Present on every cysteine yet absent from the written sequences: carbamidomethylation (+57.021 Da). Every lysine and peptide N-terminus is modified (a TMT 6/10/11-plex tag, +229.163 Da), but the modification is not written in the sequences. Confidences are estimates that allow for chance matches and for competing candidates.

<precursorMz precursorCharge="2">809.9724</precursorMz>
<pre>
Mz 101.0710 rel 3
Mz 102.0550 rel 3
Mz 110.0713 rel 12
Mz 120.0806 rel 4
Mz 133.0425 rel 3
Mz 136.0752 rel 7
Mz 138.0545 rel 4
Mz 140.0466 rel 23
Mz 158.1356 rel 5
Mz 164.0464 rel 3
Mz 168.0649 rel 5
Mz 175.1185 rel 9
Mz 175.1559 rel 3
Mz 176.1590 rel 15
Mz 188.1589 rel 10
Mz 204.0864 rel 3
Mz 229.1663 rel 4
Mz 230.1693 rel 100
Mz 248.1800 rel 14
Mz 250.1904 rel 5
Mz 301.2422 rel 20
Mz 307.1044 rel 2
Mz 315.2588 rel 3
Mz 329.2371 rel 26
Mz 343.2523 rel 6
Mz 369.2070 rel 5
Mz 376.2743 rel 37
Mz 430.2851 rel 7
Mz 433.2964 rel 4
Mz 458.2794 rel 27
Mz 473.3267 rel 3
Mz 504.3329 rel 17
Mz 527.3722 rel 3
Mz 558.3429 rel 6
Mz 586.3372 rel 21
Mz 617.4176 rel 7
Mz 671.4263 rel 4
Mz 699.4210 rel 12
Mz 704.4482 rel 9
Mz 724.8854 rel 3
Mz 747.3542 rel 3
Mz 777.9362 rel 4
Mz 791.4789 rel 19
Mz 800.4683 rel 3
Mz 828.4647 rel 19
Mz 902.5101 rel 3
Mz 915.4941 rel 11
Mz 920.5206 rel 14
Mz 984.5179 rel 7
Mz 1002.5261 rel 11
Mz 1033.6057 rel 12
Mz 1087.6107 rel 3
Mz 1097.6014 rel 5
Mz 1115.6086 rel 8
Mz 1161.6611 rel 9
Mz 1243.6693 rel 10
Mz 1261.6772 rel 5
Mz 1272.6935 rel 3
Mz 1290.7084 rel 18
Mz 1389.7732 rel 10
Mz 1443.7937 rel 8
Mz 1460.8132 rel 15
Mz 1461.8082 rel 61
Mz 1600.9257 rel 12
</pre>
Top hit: VEQLESSLQK (prob. 70%) or another sequence or form (prob. 30%)
Matched peaks:
230.1693: intact tag
376.2743: y1
458.2794: b2
329.2371: b1
586.3372: b3
301.2422: a1
828.4647: b5
791.4789: y5
1290.7084: y9
504.3329: y2
920.5206: y6
1033.6057: y7
699.4210: b4
915.4941: b6
1002.5261: b7
1243.6693: b9
704.4482: y4
1161.6611: y8
1115.6086: b8
984.5179: b7-H2O
617.4176: y3
430.2851: a2
558.3429: a3
1097.6014: b8-H2O
671.4263: a4
102.0550: immonium E
800.4683: a5
902.5101: y6-H2O
1272.6935: y9-H2O
1087.6107: a8
101.0710: immonium Q

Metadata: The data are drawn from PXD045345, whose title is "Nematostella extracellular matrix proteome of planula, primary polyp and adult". The sample comes from Nematostella vectensis. Sample details: material: decellularized mesoglea (extracellular matrix). The protein sample was treated with trypsin for digestion. Measurements were performed with Q Exactive as the instrument.